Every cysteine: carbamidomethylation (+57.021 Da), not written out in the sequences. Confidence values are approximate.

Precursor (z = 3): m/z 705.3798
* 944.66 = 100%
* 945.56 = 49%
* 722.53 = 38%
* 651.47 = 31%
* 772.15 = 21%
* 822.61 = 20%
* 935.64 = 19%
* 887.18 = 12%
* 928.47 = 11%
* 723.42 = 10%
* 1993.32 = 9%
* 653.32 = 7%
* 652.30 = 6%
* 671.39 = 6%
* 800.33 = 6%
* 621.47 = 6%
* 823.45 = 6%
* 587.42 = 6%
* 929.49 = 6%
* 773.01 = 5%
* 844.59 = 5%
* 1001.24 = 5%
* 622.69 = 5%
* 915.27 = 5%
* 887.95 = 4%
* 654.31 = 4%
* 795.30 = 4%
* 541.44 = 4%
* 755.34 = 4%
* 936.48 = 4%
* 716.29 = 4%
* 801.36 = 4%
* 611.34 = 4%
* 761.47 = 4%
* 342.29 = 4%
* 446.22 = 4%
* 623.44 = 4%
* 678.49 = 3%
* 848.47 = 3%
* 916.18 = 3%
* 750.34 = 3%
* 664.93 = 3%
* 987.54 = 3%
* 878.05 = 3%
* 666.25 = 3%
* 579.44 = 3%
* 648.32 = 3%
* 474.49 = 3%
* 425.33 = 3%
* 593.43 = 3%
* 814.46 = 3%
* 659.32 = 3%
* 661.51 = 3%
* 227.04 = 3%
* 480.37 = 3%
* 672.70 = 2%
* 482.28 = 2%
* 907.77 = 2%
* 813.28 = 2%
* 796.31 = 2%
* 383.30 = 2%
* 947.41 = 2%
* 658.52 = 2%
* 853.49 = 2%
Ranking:
#1 LIDETVAAGAILVCGGKPSSR [near certain, 99%]
Mods: only the fixed ones
Elemental formula: C90H156N26O30S
Theoretical neutral mass: 2113.1201 Da
Error: -1.2 ppm
Bonds covered: 11 of 20
From protein: Aldehyde dehydrogenase (TCDM_02137, V5BX52)
Protein's organism: Trypanosoma cruzi
Measured neutral mass: 2113.118 Da
Peak assignments: {"227.04": "b2", "342.29": "b3", "446.22": "y4", "474.49": "y9++", "587.42": "y11++", "651.47": "y13++", "653.32": "b6-H2O", "722.53": "y15++", "772.15": "y16++", "822.61": "y17++", "848.47": "y8", "878.05": "y18-H2O++", "887.18": "y18++", "935.64": "y19-H2O++", "944.66": "y19++", "947.41": "y9", "1001.24": "y20++"}

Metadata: The sample under study is from Trypanosoma cruzi Dm28c. Sample conditions: strain: Dm28c; genotype: wild type. The enzyme used for digestion was trypsin. Data were collected on LTQ Orbitrap XL ETD. Fragment masses are of low resolution, good to about 0.5 m/z.